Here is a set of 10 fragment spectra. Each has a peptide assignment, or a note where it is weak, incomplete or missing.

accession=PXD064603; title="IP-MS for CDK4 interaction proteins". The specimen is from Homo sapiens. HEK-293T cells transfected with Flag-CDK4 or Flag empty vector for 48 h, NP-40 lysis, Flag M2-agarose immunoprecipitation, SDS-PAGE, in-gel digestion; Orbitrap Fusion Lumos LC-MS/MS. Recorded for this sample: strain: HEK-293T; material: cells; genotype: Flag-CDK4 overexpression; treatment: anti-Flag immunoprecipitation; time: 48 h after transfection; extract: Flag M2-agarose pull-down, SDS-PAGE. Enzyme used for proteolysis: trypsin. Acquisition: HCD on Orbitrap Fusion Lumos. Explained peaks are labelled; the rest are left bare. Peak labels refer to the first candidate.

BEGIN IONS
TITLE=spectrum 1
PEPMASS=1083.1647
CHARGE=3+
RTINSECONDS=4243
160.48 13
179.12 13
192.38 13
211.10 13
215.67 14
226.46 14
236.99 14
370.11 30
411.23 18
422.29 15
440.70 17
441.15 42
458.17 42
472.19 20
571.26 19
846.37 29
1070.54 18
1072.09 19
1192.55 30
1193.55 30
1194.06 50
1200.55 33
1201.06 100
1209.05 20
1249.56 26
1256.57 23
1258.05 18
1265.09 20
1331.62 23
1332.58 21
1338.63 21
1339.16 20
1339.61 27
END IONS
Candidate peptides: unknown
Neutral mass: 3246.472 Da

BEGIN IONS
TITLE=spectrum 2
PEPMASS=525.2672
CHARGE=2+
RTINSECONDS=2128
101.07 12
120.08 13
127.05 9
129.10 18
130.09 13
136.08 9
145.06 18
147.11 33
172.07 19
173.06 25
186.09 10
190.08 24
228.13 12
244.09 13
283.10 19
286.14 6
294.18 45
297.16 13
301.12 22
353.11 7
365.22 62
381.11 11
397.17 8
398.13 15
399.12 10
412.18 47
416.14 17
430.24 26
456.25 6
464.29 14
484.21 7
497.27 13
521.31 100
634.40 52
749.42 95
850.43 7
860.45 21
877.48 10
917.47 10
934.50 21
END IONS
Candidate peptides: none found
Neutral mass: 1048.520 Da

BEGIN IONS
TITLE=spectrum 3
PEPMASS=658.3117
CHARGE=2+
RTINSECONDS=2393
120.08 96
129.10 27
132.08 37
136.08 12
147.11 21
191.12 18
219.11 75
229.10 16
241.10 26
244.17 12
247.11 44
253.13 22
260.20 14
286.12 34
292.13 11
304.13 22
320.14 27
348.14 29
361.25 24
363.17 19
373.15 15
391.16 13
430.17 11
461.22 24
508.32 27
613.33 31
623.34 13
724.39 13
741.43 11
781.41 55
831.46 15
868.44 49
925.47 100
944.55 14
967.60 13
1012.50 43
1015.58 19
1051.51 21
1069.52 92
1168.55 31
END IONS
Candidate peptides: unassigned
Neutral mass: 1314.609 Da

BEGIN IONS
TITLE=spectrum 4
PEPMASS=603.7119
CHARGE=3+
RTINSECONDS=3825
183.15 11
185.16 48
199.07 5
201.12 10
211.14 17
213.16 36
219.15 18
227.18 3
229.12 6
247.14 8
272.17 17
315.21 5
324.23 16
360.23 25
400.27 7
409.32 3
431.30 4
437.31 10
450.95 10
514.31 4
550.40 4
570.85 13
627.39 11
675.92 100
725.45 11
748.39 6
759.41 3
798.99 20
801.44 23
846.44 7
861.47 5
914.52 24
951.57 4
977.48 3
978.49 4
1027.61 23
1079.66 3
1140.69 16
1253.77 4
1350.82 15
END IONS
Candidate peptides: unidentified
Neutral mass: 1808.114 Da

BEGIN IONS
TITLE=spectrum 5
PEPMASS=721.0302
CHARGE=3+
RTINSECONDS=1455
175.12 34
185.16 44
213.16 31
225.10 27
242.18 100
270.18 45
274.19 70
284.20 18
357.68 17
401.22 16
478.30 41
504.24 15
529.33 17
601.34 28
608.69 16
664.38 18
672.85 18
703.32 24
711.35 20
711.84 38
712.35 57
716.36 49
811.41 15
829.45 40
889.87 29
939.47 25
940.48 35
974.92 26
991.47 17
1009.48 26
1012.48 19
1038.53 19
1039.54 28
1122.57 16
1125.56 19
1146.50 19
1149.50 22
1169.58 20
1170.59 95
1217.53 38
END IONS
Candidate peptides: no reliable match
Neutral mass: 2160.069 Da

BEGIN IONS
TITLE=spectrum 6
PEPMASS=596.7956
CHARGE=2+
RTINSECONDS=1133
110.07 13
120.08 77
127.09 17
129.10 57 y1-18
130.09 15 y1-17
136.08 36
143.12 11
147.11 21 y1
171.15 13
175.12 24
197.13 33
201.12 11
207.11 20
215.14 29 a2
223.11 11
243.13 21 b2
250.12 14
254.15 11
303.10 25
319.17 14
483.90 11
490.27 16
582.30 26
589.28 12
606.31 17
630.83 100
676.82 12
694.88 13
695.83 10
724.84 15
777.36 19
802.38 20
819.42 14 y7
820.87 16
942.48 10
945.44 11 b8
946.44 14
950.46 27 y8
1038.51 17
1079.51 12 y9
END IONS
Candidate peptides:
* LEMENQSLTK, probability 0.85
Formula: C49H85N13O19S | Neutral mass: 1191.577 Da

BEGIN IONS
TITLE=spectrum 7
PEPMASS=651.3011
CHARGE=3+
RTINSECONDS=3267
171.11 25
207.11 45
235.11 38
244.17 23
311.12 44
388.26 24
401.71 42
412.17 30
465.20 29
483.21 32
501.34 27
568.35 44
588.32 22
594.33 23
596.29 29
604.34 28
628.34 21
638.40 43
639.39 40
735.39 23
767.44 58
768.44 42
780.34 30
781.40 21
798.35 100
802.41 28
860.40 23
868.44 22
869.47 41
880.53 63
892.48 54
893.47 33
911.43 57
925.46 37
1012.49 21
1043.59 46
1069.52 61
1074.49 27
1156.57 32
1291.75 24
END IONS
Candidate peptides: none found
Neutral mass: 1950.881 Da

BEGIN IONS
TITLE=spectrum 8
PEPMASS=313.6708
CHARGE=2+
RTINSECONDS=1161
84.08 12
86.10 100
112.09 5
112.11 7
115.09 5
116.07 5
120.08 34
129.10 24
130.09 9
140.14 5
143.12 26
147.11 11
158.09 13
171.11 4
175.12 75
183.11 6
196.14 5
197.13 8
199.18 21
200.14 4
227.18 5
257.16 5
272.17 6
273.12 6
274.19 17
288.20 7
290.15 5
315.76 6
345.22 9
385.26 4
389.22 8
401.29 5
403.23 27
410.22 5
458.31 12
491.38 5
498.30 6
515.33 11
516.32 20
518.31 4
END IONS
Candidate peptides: unknown
Neutral mass: 625.327 Da

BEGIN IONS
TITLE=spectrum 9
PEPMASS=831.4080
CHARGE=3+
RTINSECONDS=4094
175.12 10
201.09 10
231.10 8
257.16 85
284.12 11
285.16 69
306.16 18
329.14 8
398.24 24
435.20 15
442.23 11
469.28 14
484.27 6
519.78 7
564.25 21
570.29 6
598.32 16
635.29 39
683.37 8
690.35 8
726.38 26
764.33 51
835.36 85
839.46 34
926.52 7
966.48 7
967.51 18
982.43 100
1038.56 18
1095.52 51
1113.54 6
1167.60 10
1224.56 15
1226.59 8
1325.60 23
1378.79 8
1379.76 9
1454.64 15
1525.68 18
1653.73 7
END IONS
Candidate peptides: unknown
Neutral mass: 2491.202 Da

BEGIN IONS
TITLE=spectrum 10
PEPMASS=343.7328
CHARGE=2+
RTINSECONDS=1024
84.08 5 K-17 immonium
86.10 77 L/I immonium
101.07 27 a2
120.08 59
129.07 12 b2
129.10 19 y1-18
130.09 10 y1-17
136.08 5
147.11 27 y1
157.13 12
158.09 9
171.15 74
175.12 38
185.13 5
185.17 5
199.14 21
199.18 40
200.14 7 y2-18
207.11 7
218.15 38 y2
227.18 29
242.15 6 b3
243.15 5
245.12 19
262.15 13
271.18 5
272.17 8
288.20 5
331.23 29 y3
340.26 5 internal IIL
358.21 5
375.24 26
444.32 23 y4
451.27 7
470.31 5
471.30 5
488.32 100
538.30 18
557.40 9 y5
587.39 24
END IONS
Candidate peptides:
* GAIILAK picked at isotope +1, probability 0.80
Neutral mass: 685.451 Da (M+1 peak)